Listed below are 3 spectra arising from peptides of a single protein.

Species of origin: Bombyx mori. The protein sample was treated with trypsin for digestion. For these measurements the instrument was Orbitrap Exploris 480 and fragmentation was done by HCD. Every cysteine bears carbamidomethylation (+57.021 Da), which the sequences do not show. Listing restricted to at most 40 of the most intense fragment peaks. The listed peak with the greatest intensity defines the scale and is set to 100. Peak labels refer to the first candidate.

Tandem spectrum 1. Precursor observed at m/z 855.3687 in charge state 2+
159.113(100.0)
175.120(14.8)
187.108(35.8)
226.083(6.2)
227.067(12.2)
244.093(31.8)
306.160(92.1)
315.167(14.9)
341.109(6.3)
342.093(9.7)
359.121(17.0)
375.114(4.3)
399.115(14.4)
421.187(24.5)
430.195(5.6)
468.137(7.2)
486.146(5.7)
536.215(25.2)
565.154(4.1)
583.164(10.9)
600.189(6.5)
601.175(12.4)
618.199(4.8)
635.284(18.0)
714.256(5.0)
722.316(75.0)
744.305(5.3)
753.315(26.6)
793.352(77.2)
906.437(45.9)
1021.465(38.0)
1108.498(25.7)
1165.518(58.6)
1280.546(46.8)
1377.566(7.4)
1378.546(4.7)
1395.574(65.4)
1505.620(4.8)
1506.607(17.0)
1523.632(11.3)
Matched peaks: 175.120 = y1, 306.160 = y2, 421.187 = y3, 536.215 = y4, 635.284 = y5, 722.316 = y6, 793.352 = y7, 906.437 = y8, 1021.465 = y9, 1108.498 = y10, 1165.518 = y11, 1280.546 = y12, 1395.574 = y13, 1523.632 = y14, 187.108 = b2, 315.167 = b3, 430.195 = b4, 1377.566 = y13-H2O, 1378.546 = y13-NH3, 1505.620 = y14-H2O, 1506.607 = y14-NH3, 753.315 = y14-H2O^2, 159.113 = a2, 244.093 = internal QD, 359.121 = internal QDN[Deamidated], 375.114 = internal DN[Deamidated]GS
Peptide call: SVQDN[Deamidated]GSDLASVDDMR
Est. probability: 0.99
Not ruled out: none close

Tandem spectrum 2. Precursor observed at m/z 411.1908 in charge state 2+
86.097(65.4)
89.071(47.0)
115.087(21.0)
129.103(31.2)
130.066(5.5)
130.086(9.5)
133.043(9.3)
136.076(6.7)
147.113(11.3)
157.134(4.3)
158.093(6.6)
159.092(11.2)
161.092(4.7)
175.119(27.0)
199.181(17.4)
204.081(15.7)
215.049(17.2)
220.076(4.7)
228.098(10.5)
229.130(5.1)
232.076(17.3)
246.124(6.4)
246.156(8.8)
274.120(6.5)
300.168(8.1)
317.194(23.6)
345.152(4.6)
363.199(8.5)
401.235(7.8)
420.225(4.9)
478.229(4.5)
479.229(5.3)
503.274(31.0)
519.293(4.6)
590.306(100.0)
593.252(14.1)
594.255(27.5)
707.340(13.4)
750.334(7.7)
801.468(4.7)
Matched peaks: 175.119 = y1, 246.156 = y2, 317.194 = y3, 503.274 = y4, 590.306 = y5, 750.334 = y6, 232.076 = b2, 158.093 = y1-NH3, 229.130 = y2-NH3, 300.168 = y3-NH3, 204.081 = a2, 246.124 = internal SW-CO, 274.120 = internal SW, 133.043 = imm C(cam), 159.092 = imm W
Peptide call: ACSWAAR
Est. probability: 0.99
Not ruled out: none close

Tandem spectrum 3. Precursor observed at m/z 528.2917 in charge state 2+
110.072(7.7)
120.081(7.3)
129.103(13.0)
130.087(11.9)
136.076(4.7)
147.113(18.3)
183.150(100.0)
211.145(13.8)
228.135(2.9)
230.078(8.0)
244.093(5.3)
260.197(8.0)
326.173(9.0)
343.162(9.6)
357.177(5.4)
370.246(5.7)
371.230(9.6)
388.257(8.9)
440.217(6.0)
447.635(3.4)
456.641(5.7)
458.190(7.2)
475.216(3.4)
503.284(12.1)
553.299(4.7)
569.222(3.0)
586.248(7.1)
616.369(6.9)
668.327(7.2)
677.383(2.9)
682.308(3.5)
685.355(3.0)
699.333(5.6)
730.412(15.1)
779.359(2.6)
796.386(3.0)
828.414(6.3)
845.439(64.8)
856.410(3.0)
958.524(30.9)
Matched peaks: 147.113 = y1, 260.197 = y2, 388.257 = y3, 503.284 = y4, 616.369 = y5, 730.412 = y6, 845.439 = y7, 958.524 = y8, 211.145 = b2, 326.173 = b3, 440.217 = b4, 553.299 = b5, 668.327 = b6, 796.386 = b7, 129.103 = y1-H2O, 130.087 = y1-NH3, 370.246 = y3-H2O, 371.230 = y3-NH3, 828.414 = y7-NH3, 779.359 = b7-NH3, 183.150 = a2, 228.135 = internal NL, 230.078 = internal DN, 244.093 = internal DQ, 343.162 = internal IDN, 357.177 = internal LDQ, 458.190 = internal DNLD
Peptide call: PIDNLDQLK
Est. probability: 0.99
Not ruled out: none close

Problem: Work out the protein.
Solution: Transferrin (692564, O97158).

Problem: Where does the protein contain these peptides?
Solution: PIDNLDQLK (119-127), ACSWAAR (283-289), SVQDNGSDLASVDDMR (414-429).

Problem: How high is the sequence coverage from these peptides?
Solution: 5% of the protein: 32 of 681 residues.